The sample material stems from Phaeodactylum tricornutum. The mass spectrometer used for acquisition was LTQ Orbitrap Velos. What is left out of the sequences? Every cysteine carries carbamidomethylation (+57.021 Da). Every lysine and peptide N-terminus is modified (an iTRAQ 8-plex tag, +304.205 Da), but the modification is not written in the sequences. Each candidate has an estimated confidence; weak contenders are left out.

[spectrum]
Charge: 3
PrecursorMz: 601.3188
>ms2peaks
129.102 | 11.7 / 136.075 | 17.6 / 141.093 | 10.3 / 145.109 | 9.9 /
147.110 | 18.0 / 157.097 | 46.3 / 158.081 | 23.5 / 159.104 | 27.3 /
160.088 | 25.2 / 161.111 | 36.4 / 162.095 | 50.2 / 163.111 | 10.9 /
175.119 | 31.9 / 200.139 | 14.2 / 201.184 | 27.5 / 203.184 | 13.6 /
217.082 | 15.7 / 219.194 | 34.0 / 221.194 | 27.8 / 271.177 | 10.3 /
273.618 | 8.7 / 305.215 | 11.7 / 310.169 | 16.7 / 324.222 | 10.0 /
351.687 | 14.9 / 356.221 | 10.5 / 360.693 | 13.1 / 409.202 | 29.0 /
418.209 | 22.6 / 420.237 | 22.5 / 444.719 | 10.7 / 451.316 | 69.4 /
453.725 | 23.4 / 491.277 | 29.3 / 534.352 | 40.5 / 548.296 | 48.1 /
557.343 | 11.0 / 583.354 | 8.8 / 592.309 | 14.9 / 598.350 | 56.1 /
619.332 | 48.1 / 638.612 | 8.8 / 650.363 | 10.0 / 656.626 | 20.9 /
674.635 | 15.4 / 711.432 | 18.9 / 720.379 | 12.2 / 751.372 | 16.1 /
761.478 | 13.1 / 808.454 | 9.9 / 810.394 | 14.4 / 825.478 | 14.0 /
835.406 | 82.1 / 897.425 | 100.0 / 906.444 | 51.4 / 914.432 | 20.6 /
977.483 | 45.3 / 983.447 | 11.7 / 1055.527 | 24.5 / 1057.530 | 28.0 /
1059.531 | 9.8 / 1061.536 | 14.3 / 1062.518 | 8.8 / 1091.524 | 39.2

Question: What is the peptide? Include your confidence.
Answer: DAGATDAANLM[Oxidation]K (confidence 0.99)

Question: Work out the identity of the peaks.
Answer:
- y1 +K, 451.316
- y2 +M[Oxidation], 598.350
- y3 +L, 711.432
- y3^2+, 356.221
- y4 +N, 825.478
- y8^2+, 592.309
- b1 +D, 420.237
- b2 +A, 491.277
- b3 +G, 548.296
- b4 +A, 619.332
- b5 +T, 720.379
- b6 +D, 835.406
- b7 +A, 906.444
- b8 +A, 977.483
- b9 +N, 1091.524
- y2-CH4SO, 534.352
- y3-CH4SO^2+, 324.222
- y4-CH4SO, 761.478
- y4-NH3, 808.454
- whole tag, 305.215

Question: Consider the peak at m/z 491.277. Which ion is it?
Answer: Peak at m/z 491.277, assigned b2: the first 2 residues (DA), charge 1+.

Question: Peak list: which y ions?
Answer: y1, y2, y3, y4 and y8.

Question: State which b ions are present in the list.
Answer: b1, b2, b3, b4, b5, b6, b7, b8 and b9.